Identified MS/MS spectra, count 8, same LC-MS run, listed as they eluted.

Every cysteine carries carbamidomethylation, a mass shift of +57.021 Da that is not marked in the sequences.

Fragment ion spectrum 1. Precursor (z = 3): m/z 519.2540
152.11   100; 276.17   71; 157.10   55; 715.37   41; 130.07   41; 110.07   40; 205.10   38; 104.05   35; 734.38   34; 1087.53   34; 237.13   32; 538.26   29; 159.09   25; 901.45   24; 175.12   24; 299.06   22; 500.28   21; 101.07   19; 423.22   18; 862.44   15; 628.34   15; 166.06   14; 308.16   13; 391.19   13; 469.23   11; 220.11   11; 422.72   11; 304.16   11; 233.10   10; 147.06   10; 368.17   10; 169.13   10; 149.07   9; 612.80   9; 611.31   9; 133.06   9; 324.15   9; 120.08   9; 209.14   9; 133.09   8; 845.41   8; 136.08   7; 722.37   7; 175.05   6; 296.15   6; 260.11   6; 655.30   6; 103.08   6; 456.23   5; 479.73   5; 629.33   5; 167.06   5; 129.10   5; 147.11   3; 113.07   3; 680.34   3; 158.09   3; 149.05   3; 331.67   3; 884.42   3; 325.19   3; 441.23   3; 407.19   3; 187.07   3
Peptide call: TMVHWWSQK[+68.0262]ER (99%)
Chemical formula: C71H102N20O18S | Precursor error: +0.0 ppm | Backbone bonds with an ion: 9 of 10 | Neutral mass: 1554.740 Da | Residues whose order the peaks leave open: T1-M2
Peak annotations:
152.11   100 "unassigned"; 276.17   71 "unassigned"; 157.10   55 "unassigned"; 715.37   41 "y5"; 130.07   41 "unassigned"; 110.07   40 "H immonium"; 205.10   38 "a2"; 104.05   35 "M immonium"; 734.38   34 "unassigned"; 1087.53   34 "y7"; 237.13   32 "unassigned"; 538.26   29 "unassigned"; 159.09   25 "W immonium"; 901.45   24 "y6"; 175.12   24 "y1"; 299.06   22 "unassigned"; 500.28   21 "y3"; 101.07   19 "Q immonium"; 423.22   18 "int. VHW"; 862.44   15 "unassigned"; 628.34   15 "y4"; 166.06   14 "unassigned"; 308.16   13 "unassigned"; 391.19   13 "unassigned"; 469.23   11 "b4"; 220.11   11 "unassigned"; 422.72   11 "unassigned"; 304.16   11 "y2"; 233.10   10 "b2"; 147.06   10 "unassigned"; 368.17   10 "int. MVH"; 169.13   10 "unassigned"; 149.07   9 "unassigned"; 612.80   9 "y8 2+"; 611.31   9 "y4-NH3"; 133.06   9 "unassigned"; 324.15   9 "unassigned"; 120.08   9 "unassigned"; 209.14   9 "unassigned"; 133.09   8 "unassigned"; 845.41   8 "unassigned"; 136.08   7 "unassigned"; 722.37   7 "unassigned"; 175.05   6 "unassigned"; 296.15   6 "unassigned"; 260.11   6 "unassigned"; 655.30   6 "b5"; 103.08   6 "unassigned"; 456.23   5 "unassigned"; 479.73   5 "unassigned"; 629.33   5 "unassigned"; 167.06   5 "unassigned"; 129.10   5 "unassigned"; 147.11   3 "unassigned"; 113.07   3 "unassigned"; 680.34   3 "unassigned"; 158.09   3 "y1-NH3"; 149.05   3 "unassigned"; 331.67   3 "unassigned"; 884.42   3 "y6-NH3"; 325.19   3 "unassigned"; 441.23   3 "a4"; 407.19   3 "unassigned"; 187.07   3 "unassigned"

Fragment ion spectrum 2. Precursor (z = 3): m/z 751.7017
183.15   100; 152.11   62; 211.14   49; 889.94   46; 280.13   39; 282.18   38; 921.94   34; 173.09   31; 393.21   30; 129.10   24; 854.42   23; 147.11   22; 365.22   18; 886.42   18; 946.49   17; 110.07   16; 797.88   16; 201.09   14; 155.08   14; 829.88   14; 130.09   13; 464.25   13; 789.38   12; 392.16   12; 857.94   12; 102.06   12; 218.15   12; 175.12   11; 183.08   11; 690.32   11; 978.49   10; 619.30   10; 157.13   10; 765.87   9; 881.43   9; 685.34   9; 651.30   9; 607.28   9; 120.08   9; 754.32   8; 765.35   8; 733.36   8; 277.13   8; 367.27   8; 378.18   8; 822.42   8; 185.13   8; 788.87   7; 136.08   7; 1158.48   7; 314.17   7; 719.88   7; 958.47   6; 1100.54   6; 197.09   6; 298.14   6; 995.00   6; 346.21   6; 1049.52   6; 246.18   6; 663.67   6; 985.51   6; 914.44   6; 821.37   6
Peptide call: EAPLAIELDHDK[+68.0262]VM[+15.9949]NM[+15.9949]QAK (99%)
Chemical formula: C96H157N25O33S2 | Precursor error: +0.7 ppm | Backbone bonds with an ion: 13 of 18 | Neutral mass: 2252.083 Da | Residues whose order the peaks leave open: E1-A2, L8-D9, H10-D11, K12-V13, N15-M16
Peak annotations:
183.15   100 "unassigned"; 152.11   62 "unassigned"; 211.14   49 "unassigned"; 889.94   46 "y15-CH4SO 2+"; 280.13   39 "b3-H2O"; 282.18   38 "int. APL"; 921.94   34 "y15 2+"; 173.09   31 "a2"; 393.21   30 "b4-H2O"; 129.10   24 "y1-H2O"; 854.42   23 "y14-CH4SO 2+"; 147.11   22 "y1"; 365.22   18 "unassigned"; 886.42   18 "y14 2+"; 946.49   17 "y16-CH4SO 2+"; 110.07   16 "H immonium"; 797.88   16 "y13-CH4SO 2+"; 201.09   14 "b2"; 155.08   14 "unassigned"; 829.88   14 "y13 2+"; 130.09   13 "y1-NH3"; 464.25   13 "b5-H2O"; 789.38   12 "unassigned"; 392.16   12 "unassigned"; 857.94   12 "unassigned"; 102.06   12 "a1"; 218.15   12 "y2"; 175.12   11 "unassigned"; 183.08   11 "b2-H2O"; 690.32   11 "y6-CH4SO"; 978.49   10 "y16 2+"; 619.30   10 "y10-CH4SO 2+"; 157.13   10 "unassigned"; 765.87   9 "unassigned"; 881.43   9 "unassigned"; 685.34   9 "unassigned"; 651.30   9 "y10 2+"; 607.28   9 "y5"; 120.08   9 "unassigned"; 754.32   8 "y6"; 765.35   8 "y12 2+"; 733.36   8 "y12-CH4SO 2+"; 277.13   8 "unassigned"; 367.27   8 "unassigned"; 378.18   8 "unassigned"; 822.42   8 "unassigned"; 185.13   8 "unassigned"; 788.87   7 "unassigned"; 136.08   7 "unassigned"; 1158.48   7 "unassigned"; 314.17   7 "int. AIE"; 719.88   7 "unassigned"; 958.47   6 "unassigned"; 1100.54   6 "y9-CH4SO"; 197.09   6 "unassigned"; 298.14   6 "b3"; 995.00   6 "unassigned"; 346.21   6 "y3"; 1049.52   6 "y8"; 246.18   6 "unassigned"; 663.67   6 "unassigned"; 985.51   6 "y8-CH4SO"; 914.44   6 "unassigned"; 821.37   6 "y13-NH3 2+"

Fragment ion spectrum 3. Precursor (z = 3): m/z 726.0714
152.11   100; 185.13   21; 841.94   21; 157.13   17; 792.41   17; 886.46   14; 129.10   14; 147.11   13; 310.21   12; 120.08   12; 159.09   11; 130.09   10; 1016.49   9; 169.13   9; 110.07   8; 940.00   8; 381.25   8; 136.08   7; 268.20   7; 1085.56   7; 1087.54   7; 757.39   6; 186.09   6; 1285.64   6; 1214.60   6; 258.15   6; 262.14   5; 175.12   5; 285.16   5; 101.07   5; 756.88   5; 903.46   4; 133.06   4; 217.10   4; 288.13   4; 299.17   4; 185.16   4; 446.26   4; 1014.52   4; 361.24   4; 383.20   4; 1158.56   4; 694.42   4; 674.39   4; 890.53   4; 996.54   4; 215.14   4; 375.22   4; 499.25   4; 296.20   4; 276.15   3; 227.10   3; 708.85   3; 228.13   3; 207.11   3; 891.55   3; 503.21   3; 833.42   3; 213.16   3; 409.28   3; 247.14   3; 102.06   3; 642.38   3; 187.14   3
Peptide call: LALK[+68.0262]VANLAEAQPDREIEK (99%)
Chemical formula: C96H162N26O31 | Precursor error: +1.1 ppm | Backbone bonds with an ion: 13 of 18 | Neutral mass: 2175.192 Da | Residues whose order the peaks leave open: L1-A2, N7-L8, P13-D14, R15-I17
Peak annotations:
152.11   100 "unassigned"; 185.13   21 "b2"; 841.94   21 "y15 2+"; 157.13   17 "a2"; 792.41   17 "y14 2+"; 886.46   14 "y7"; 129.10   14 "y1-H2O"; 147.11   13 "y1"; 310.21   12 "unassigned"; 120.08   12 "unassigned"; 159.09   11 "unassigned"; 130.09   10 "y1-NH3"; 1016.49   9 "unassigned"; 169.13   9 "unassigned"; 110.07   8 "unassigned"; 940.00   8 "y16 2+"; 381.25   8 "int. ALK[+68.0262]"; 136.08   7 "unassigned"; 268.20   7 "unassigned"; 1085.56   7 "y9"; 1087.54   7 "unassigned"; 757.39   6 "unassigned"; 186.09   6 "unassigned"; 1285.64   6 "y11"; 1214.60   6 "y10"; 258.15   6 "y2-H2O"; 262.14   5 "unassigned"; 175.12   5 "unassigned"; 285.16   5 "int. VAN"; 101.07   5 "Q immonium"; 756.88   5 "y13 2+"; 903.46   4 "unassigned"; 133.06   4 "unassigned"; 217.10   4 "unassigned"; 288.13   4 "unassigned"; 299.17   4 "int. ANL"; 185.16   4 "unassigned"; 446.26   4 "unassigned"; 1014.52   4 "y8"; 361.24   4 "unassigned"; 383.20   4 "unassigned"; 1158.56   4 "unassigned"; 694.42   4 "unassigned"; 674.39   4 "y5"; 890.53   4 "unassigned"; 996.54   4 "y17 2+"; 215.14   4 "unassigned"; 375.22   4 "unassigned"; 499.25   4 "y8-NH3 2+"; 296.20   4 "unassigned"; 276.15   3 "y2"; 227.10   3 "unassigned"; 708.85   3 "unassigned"; 228.13   3 "unassigned"; 207.11   3 "unassigned"; 891.55   3 "unassigned"; 503.21   3 "unassigned"; 833.42   3 "y15-NH3 2+"; 213.16   3 "unassigned"; 409.28   3 "int. LK[+68.0262]V"; 247.14   3 "unassigned"; 102.06   3 "E immonium"; 642.38   3 "unassigned"; 187.14   3 "unassigned"

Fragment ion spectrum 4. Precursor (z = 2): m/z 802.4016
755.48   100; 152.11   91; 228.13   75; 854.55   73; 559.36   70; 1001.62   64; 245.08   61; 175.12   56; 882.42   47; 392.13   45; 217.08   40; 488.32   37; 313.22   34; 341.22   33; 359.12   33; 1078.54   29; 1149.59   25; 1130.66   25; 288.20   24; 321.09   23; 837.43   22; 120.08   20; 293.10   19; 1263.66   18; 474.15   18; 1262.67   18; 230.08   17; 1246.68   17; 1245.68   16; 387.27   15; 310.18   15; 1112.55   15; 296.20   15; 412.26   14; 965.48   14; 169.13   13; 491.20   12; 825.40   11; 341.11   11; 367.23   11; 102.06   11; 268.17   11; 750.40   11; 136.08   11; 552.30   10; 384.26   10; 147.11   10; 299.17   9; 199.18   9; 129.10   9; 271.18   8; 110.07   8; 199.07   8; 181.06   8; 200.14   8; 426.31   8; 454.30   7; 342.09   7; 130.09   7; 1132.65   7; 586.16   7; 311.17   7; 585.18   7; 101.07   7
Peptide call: DENDEFVK[+68.0262]ATVIR (99%)
Chemical formula: C70H110N18O25 | Precursor error: -0.2 ppm | Backbone bonds with an ion: 11 of 12 | Neutral mass: 1602.789 Da | Residues whose order the peaks leave open: D1-E2
Peak annotations:
755.48   100 "y6"; 152.11   91 "unassigned"; 228.13   75 "unassigned"; 854.55   73 "y7"; 559.36   70 "y5"; 1001.62   64 "y8"; 245.08   61 "b2"; 175.12   56 "y1"; 882.42   47 "unassigned"; 392.13   45 "unassigned"; 217.08   40 "a2"; 488.32   37 "y4"; 313.22   34 "unassigned"; 341.22   33 "unassigned"; 359.12   33 "b3"; 1078.54   29 "unassigned"; 1149.59   25 "unassigned"; 1130.66   25 "y9"; 288.20   24 "y2"; 321.09   23 "unassigned"; 837.43   22 "unassigned"; 120.08   20 "F immonium"; 293.10   19 "unassigned"; 1263.66   18 "unassigned"; 474.15   18 "b4"; 1262.67   18 "unassigned"; 230.08   17 "int. ND"; 1246.68   17 "y10 M+1"; 1245.68   16 "y10"; 387.27   15 "y3"; 310.18   15 "unassigned"; 1112.55   15 "unassigned"; 296.20   15 "int. VK[+68.0262]"; 412.26   14 "unassigned"; 965.48   14 "unassigned"; 169.13   13 "unassigned"; 491.20   12 "unassigned"; 825.40   11 "unassigned"; 341.11   11 "b3-H2O"; 367.23   11 "int. VK[+68.0262]A"; 102.06   11 "E immonium"; 268.17   11 "int. K[+68.0262]A"; 750.40   11 "unassigned"; 136.08   11 "unassigned"; 552.30   10 "unassigned"; 384.26   10 "unassigned"; 147.11   10 "unassigned"; 299.17   9 "unassigned"; 199.18   9 "unassigned"; 129.10   9 "unassigned"; 271.18   8 "y2-NH3"; 110.07   8 "unassigned"; 199.07   8 "unassigned"; 181.06   8 "unassigned"; 200.14   8 "unassigned"; 426.31   8 "unassigned"; 454.30   7 "unassigned"; 342.09   7 "b3-NH3"; 130.09   7 "unassigned"; 1132.65   7 "unassigned"; 586.16   7 "b5-NH3"; 311.17   7 "unassigned"; 585.18   7 "b5-H2O"; 101.07   7 "unassigned"

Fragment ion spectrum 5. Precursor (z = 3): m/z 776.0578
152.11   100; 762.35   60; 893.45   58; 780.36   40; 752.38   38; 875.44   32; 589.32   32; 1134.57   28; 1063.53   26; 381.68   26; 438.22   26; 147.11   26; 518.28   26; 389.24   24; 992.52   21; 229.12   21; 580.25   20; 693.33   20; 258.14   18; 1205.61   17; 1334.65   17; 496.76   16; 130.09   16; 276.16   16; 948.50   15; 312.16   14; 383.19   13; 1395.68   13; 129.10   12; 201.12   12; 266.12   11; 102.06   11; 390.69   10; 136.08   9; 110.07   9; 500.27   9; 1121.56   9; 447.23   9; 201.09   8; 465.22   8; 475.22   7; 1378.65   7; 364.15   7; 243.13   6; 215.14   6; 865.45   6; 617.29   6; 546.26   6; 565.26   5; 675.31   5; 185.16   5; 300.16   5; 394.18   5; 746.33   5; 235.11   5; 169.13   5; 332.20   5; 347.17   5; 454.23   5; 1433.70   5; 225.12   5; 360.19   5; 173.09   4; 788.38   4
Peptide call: HQQADLSLVEAADK[+68.0262]YAELEK (99%)
Chemical formula: C102H160N26O36 | Precursor error: +1.2 ppm | Backbone bonds with an ion: 18 of 19 | Neutral mass: 2325.152 Da | Residues whose order the peaks leave open: H1-Q2
Peak annotations:
152.11   100 "unassigned"; 762.35   60 "b7-H2O"; 893.45   58 "b8"; 780.36   40 "b7"; 752.38   38 "y6"; 875.44   32 "b8-H2O"; 589.32   32 "y5"; 1134.57   28 "y9"; 1063.53   26 "y8"; 381.68   26 "b7-H2O 2+"; 438.22   26 "b8-H2O 2+"; 147.11   26 "y1"; 518.28   26 "y4"; 389.24   24 "y3"; 992.52   21 "b9"; 229.12   21 "int. DL"; 580.25   20 "b5"; 693.33   20 "b6"; 258.14   18 "y2-H2O"; 1205.61   17 "y10"; 1334.65   17 "y11"; 496.76   16 "b9 2+"; 130.09   16 "y1-NH3"; 276.16   16 "y2"; 948.50   15 "y7"; 312.16   14 "int. DK[+68.0262]"; 383.19   13 "int. ADK[+68.0262]"; 1395.68   13 "unassigned"; 129.10   12 "y1-H2O"; 201.12   12 "int. LS"; 266.12   11 "b2"; 102.06   11 "E immonium"; 390.69   10 "b7 2+"; 136.08   9 "Y immonium"; 110.07   9 "H immonium"; 500.27   9 "y4-H2O"; 1121.56   9 "b10"; 447.23   9 "b8 2+"; 201.09   8 "int. EA"; 465.22   8 "b4"; 475.22   7 "int. DK[+68.0262]Y"; 1378.65   7 "b13"; 364.15   7 "int. YAE"; 243.13   6 "int. EL"; 215.14   6 "int. EL-CO"; 865.45   6 "y15-NH3 2+"; 617.29   6 "unassigned"; 546.26   6 "int. ADK[+68.0262]Y"; 565.26   5 "unassigned"; 675.31   5 "unassigned"; 185.16   5 "unassigned"; 300.16   5 "int. ADL"; 394.18   5 "b3"; 746.33   5 "unassigned"; 235.11   5 "int. YA"; 169.13   5 "unassigned"; 332.20   5 "int. K[+68.0262]Y-CO"; 347.17   5 "b6 2+"; 454.23   5 "int. AADK[+68.0262]"; 1433.70   5 "unassigned"; 225.12   5 "int. EL-H2O"; 360.19   5 "int. K[+68.0262]Y"; 173.09   4 "int. EA-CO"; 788.38   4 "unassigned"

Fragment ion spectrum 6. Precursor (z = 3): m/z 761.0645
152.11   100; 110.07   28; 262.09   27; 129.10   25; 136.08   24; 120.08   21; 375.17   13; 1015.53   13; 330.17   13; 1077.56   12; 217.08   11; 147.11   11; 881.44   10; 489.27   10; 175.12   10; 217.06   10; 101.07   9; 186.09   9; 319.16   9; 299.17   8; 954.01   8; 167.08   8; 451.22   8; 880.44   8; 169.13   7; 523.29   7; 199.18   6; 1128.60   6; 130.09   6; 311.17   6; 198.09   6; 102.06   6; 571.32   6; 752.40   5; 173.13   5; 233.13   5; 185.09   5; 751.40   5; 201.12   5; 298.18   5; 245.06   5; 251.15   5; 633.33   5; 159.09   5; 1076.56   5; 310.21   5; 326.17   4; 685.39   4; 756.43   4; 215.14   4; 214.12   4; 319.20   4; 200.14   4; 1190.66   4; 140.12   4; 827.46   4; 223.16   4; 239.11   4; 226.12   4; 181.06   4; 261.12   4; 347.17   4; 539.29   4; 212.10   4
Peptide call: M[+15.9949]NIGQILETHLGMAAK[+68.0262]GIGDK (99%)
Chemical formula: C98H165N27O31S2 | Precursor error: +4.8 ppm | Backbone bonds with an ion: 10 of 20 | Neutral mass: 2280.172 Da | Residues whose order the peaks leave open: M1-N2, G4-H10, G12-M13, G17-I18, G19-D20
Peak annotations:
152.11   100 "unassigned"; 110.07   28 "H immonium"; 262.09   27 "b2"; 129.10   25 "y1-H2O"; 136.08   24 "unassigned"; 120.08   21 "unassigned"; 375.17   13 "b3"; 1015.53   13 "y10"; 330.17   13 "unassigned"; 1077.56   12 "unassigned"; 217.08   11 "unassigned"; 147.11   11 "y1"; 881.44   10 "unassigned"; 489.27   10 "y5"; 175.12   10 "unassigned"; 217.06   10 "unassigned"; 101.07   9 "Q immonium"; 186.09   9 "unassigned"; 319.16   9 "y3"; 299.17   8 "int. IGQ"; 954.01   8 "y18 2+"; 167.08   8 "unassigned"; 451.22   8 "unassigned"; 880.44   8 "unassigned"; 169.13   7 "unassigned"; 523.29   7 "unassigned"; 199.18   6 "unassigned"; 1128.60   6 "y11"; 130.09   6 "y1-NH3"; 311.17   6 "b3-CH4SO"; 198.09   6 "b2-CH4SO"; 102.06   6 "E immonium"; 571.32   6 "unassigned"; 752.40   5 "unassigned"; 173.13   5 "unassigned"; 233.13   5 "unassigned"; 185.09   5 "unassigned"; 751.40   5 "unassigned"; 201.12   5 "unassigned"; 298.18   5 "unassigned"; 245.06   5 "b2-NH3"; 251.15   5 "unassigned"; 633.33   5 "unassigned"; 159.09   5 "unassigned"; 1076.56   5 "unassigned"; 310.21   5 "unassigned"; 326.17   4 "unassigned"; 685.39   4 "y6"; 756.43   4 "y7"; 215.14   4 "unassigned"; 214.12   4 "unassigned"; 319.20   4 "unassigned"; 200.14   4 "unassigned"; 1190.66   4 "unassigned"; 140.12   4 "unassigned"; 827.46   4 "y8"; 223.16   4 "unassigned"; 239.11   4 "unassigned"; 226.12   4 "unassigned"; 181.06   4 "unassigned"; 261.12   4 "unassigned"; 347.17   4 "a3"; 539.29   4 "unassigned"; 212.10   4 "unassigned"

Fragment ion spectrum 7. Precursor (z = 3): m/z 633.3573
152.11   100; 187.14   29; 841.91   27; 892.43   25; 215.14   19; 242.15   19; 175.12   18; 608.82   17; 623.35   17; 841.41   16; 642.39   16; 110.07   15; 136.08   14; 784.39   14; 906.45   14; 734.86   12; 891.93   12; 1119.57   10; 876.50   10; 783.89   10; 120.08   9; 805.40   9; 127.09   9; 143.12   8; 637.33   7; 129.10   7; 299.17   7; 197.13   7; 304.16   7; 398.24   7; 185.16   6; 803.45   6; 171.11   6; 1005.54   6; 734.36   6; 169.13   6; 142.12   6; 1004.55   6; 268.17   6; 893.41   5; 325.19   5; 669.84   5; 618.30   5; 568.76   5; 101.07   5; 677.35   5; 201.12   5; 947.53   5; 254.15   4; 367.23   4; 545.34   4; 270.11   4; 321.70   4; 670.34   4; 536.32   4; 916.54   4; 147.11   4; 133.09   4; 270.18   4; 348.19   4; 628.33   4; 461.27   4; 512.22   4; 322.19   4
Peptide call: TLIQAVAK[+68.0262]VTGATDLSNK (90%)
Chemical formula: C83H144N22O28 | Precursor error: -1.0 ppm | Backbone bonds with an ion: 7 of 17 | Neutral mass: 1897.050 Da | Residues whose order the peaks leave open: T1-L2, I3-V9, G11-A12, T13-D14, S16-N17
Peak annotations:
152.11   100 "unassigned"; 187.14   29 "a2"; 841.91   27 "unassigned"; 892.43   25 "unassigned"; 215.14   19 "b2"; 242.15   19 "unassigned"; 175.12   18 "unassigned"; 608.82   17 "unassigned"; 623.35   17 "unassigned"; 841.41   16 "unassigned"; 642.39   16 "unassigned"; 110.07   15 "unassigned"; 136.08   14 "unassigned"; 784.39   14 "unassigned"; 906.45   14 "y9"; 734.86   12 "unassigned"; 891.93   12 "unassigned"; 1119.57   10 "unassigned"; 876.50   10 "unassigned"; 783.89   10 "unassigned"; 120.08   9 "unassigned"; 805.40   9 "y8"; 127.09   9 "unassigned"; 143.12   8 "unassigned"; 637.33   7 "unassigned"; 129.10   7 "y1-H2O"; 299.17   7 "unassigned"; 197.13   7 "b2-H2O"; 304.16   7 "unassigned"; 398.24   7 "unassigned"; 185.16   6 "unassigned"; 803.45   6 "unassigned"; 171.11   6 "unassigned"; 1005.54   6 "unassigned"; 734.36   6 "unassigned"; 169.13   6 "unassigned"; 142.12   6 "unassigned"; 1004.55   6 "unassigned"; 268.17   6 "unassigned"; 893.41   5 "unassigned"; 325.19   5 "unassigned"; 669.84   5 "unassigned"; 618.30   5 "unassigned"; 568.76   5 "unassigned"; 101.07   5 "Q immonium"; 677.35   5 "y6"; 201.12   5 "unassigned"; 947.53   5 "unassigned"; 254.15   4 "unassigned"; 367.23   4 "unassigned"; 545.34   4 "unassigned"; 270.11   4 "unassigned"; 321.70   4 "unassigned"; 670.34   4 "unassigned"; 536.32   4 "unassigned"; 916.54   4 "unassigned"; 147.11   4 "y1"; 133.09   4 "unassigned"; 270.18   4 "unassigned"; 348.19   4 "y3"; 628.33   4 "y12-NH3 2+"; 461.27   4 "y4"; 512.22   4 "unassigned"; 322.19   4 "unassigned"

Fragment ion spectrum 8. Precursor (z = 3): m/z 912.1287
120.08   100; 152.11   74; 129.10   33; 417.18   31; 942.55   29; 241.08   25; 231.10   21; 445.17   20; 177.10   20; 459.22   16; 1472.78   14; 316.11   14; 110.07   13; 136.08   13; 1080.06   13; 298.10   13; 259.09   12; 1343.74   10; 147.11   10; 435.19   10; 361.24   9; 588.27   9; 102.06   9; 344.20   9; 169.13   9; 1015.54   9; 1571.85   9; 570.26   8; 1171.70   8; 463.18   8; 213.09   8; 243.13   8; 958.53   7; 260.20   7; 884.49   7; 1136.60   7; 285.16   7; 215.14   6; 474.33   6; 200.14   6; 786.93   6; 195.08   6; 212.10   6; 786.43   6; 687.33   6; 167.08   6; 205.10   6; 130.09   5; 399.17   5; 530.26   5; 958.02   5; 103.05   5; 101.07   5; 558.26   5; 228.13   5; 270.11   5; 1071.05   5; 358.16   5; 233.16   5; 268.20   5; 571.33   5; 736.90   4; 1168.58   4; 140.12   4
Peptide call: EEGFIEDFK[+68.0262]VEGDTKPELELTLK (99%)
Chemical formula: C124H192N26O43 | Precursor error: +0.2 ppm | Backbone bonds with an ion: 16 of 22 | Neutral mass: 2733.364 Da | Residues whose order the peaks leave open: G12-D13, T14-K15, P16-E19
Peak annotations:
120.08   100 "F immonium"; 152.11   74 "unassigned"; 129.10   33 "y1-H2O"; 417.18   31 "unassigned"; 942.55   29 "y8"; 241.08   25 "b2-H2O"; 231.10   21 "a2"; 445.17   20 "b4-H2O"; 177.10   20 "int. GF-CO"; 459.22   16 "int. DFK[+68.0262]"; 1472.78   14 "y13"; 316.11   14 "b3"; 110.07   13 "unassigned"; 136.08   13 "unassigned"; 1080.06   13 "y18 2+"; 298.10   13 "b3-H2O"; 259.09   12 "b2"; 1343.74   10 "y12"; 147.11   10 "y1"; 435.19   10 "a4"; 361.24   9 "y3"; 588.27   9 "int. EDFK[+68.0262]"; 102.06   9 "a1"; 344.20   9 "int. FK[+68.0262]"; 169.13   9 "unassigned"; 1015.54   9 "y17 2+"; 1571.85   9 "y14"; 570.26   8 "unassigned"; 1171.70   8 "y10"; 463.18   8 "b4"; 213.09   8 "unassigned"; 243.13   8 "int. IE"; 958.53   7 "y16 2+ M+1"; 260.20   7 "y2"; 884.49   7 "y15 2+"; 1136.60   7 "y19 2+"; 285.16   7 "unassigned"; 215.14   6 "int. LT"; 474.33   6 "y4"; 200.14   6 "unassigned"; 786.93   6 "y14 2+ M+1"; 195.08   6 "unassigned"; 212.10   6 "unassigned"; 786.43   6 "y14 2+"; 687.33   6 "unassigned"; 167.08   6 "unassigned"; 205.10   6 "int. GF"; 130.09   5 "y1-NH3"; 399.17   5 "unassigned"; 530.26   5 "unassigned"; 958.02   5 "y16 2+"; 103.05   5 "unassigned"; 101.07   5 "unassigned"; 558.26   5 "b5-H2O"; 228.13   5 "unassigned"; 270.11   5 "unassigned"; 1071.05   5 "y18-H2O 2+"; 358.16   5 "int. IED"; 233.16   5 "unassigned"; 268.20   5 "unassigned"; 571.33   5 "unassigned"; 736.90   4 "y13 2+"; 1168.58   4 "unassigned"; 140.12   4 "unassigned"

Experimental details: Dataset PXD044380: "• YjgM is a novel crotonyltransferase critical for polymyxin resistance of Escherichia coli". Origin (species): Escherichia coli. The study asks whether lysine crotonylation occurs in Escherichia coli and how the crotonyltransferase YjgM affects polymyxin resistance through crotonylation of PmrA. Crotonylated peptides were enriched from whole-cell protein digests and analysed by LC-MS/MS. Only one wild-type run is deposited here. Sample details: material: whole-cell protein; genotype: wild type; extract: crotonyl-lysine peptide enrichment. Cleaved with trypsin. Instrument and fragmentation method: Q Exactive, HCD.